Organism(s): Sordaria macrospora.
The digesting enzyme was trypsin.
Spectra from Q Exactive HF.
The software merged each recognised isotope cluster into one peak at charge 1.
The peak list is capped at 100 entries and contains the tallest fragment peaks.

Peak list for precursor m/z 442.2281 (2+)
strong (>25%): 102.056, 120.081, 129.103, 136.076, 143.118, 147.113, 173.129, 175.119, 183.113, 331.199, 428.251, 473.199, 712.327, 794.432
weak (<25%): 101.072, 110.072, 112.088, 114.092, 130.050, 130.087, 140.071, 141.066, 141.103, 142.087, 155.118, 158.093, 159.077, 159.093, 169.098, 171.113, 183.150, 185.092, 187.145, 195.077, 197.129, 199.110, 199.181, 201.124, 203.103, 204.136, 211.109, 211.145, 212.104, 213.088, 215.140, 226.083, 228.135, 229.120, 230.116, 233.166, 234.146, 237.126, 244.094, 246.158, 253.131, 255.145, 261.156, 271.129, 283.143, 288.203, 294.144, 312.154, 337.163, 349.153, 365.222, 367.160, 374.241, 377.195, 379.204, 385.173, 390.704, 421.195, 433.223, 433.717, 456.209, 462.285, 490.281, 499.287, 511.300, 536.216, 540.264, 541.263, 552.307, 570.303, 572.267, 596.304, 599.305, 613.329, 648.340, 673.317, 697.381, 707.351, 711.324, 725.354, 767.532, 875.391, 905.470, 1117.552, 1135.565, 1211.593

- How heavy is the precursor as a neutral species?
  Mass (neutral) 882.442 Da, computed as (m/z − 1.00728) × 2.

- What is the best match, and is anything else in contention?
  * [Formyl]-LENAPPSK, probability 85%

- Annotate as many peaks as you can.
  {"Imm-E": 102.056, "a1": 114.092, "y1-H2O": 129.103, "y1-NH3": 130.087, "b1": 142.087, "y1": 147.113, "y2": 234.146, "b2": 271.129, "internal-NAP": 283.143, "y3": 331.199, "b3-H2O": 367.160, "b3": 385.173, "y4": 428.251, "parent-H2O^2": 433.223, "parent-NH3^2": 433.717, "b4": 456.209, "y5": 499.287, "y6-NH3": 596.304, "y6": 613.329, "y7-NH3": 725.354}

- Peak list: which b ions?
  b1, b2, b3 and b4.

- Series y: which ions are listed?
  y1, y2, y3, y4, y5 and y6.

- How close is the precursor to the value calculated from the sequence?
  By calculation the m/z is 442.2296, which means an error of -3.4 ppm.